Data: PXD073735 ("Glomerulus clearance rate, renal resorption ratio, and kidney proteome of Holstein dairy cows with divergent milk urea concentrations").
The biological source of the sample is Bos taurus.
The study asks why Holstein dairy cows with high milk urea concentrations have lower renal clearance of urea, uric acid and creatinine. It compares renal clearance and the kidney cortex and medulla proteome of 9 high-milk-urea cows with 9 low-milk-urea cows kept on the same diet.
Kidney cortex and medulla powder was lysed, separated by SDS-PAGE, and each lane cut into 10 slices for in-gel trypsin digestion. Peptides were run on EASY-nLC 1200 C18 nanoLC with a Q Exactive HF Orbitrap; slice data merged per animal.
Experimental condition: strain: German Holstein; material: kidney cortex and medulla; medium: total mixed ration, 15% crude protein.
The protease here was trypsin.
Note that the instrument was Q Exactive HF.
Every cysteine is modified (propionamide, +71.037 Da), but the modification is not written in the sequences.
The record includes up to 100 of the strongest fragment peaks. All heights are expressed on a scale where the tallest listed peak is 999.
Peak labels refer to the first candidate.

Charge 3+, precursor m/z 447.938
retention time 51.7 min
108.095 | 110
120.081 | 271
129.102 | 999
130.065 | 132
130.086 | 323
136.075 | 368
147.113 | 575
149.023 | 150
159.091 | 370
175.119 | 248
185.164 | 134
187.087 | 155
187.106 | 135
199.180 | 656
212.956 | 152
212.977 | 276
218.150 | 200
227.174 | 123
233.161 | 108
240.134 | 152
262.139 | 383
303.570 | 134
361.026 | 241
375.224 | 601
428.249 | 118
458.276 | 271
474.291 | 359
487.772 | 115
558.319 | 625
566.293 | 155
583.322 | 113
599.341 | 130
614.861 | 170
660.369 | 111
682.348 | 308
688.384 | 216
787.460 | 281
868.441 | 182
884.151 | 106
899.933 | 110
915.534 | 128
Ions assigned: {"y1": 147.113, "y2": 218.150, "y6": 688.384, "y7": 787.460, "y8": 915.534, "y8 2+": 458.276, "y10 2+": 558.319, "y11 2+": 614.861, "b2": 227.174, "y1-H2O": 129.102, "y1-NH3": 130.086, "a2": 199.180, "int AEKV": 428.249}
Likeliest peptide: LLAEKVEEIVAK
ID confidence: near certain, 99%
PTMs: none
Calculated monoisotopic mass: 1340.7915 Da
Bonds covered: 7 of 11
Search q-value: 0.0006
Order not shown by the fragments: A3-E4, E7-V10